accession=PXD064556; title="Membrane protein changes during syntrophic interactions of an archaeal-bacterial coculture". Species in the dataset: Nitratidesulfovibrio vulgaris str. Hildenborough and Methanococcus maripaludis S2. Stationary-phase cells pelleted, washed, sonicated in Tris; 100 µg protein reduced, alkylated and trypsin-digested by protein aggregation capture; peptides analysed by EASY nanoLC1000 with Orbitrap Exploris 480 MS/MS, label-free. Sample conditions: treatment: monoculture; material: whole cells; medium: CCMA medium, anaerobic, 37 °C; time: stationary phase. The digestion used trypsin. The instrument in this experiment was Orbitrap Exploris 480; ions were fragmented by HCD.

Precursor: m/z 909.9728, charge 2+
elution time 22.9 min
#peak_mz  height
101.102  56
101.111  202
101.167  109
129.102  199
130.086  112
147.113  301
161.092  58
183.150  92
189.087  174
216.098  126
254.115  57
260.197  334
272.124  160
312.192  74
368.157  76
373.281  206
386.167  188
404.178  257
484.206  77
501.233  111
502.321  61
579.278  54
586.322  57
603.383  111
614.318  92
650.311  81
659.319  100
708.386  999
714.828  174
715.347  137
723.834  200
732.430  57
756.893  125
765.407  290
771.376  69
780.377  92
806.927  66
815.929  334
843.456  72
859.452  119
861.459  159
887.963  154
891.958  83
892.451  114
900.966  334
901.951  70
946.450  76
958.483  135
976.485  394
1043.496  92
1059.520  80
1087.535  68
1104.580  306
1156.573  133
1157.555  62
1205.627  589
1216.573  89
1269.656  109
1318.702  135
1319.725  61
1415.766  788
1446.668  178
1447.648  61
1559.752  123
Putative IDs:
1. TSTNPITKDEETELLK (confidence 75%)
2. TSTNPITKDEETELIK (confidence 25%)
Observed mass: 1817.931 Da
Peak assignments (best match): y1-H2O (129.102) | y1-NH3 (130.086) | y1 (147.113) | a2 (161.092) | b2 (189.087) | int. TN (216.098) | y2 (260.197) | b3-H2O (272.124) | int. PIT (312.192) | y3 (373.281) | b4-H2O (386.167) | b4 (404.178) | b5-NH3 (484.206) | b5 (501.233) | y4 (502.321) | a6 (586.322) | b6 (614.318) | b12-H2O++ (650.311) | b12++ (659.319) | y12++ (708.386) | b13-H2O++ (714.828) | b13++ (723.834) | y13-NH3++ (756.893) | y13++ (765.407) | b14-H2O++ (771.376) | b14++ (780.377) | y14-H2O++ (806.927) | y14++ (815.929) | b8 (843.456) | y15++ (859.452) | y7 (861.459) | p-H2O++ (900.966) | b9 (958.483) | y8 (976.485) | b10 (1087.535) | y9 (1104.580) | y10 (1205.627) | b11 (1216.573) | y11 (1318.702) | y12 (1415.766) | b13 (1446.668) | b14 (1559.752)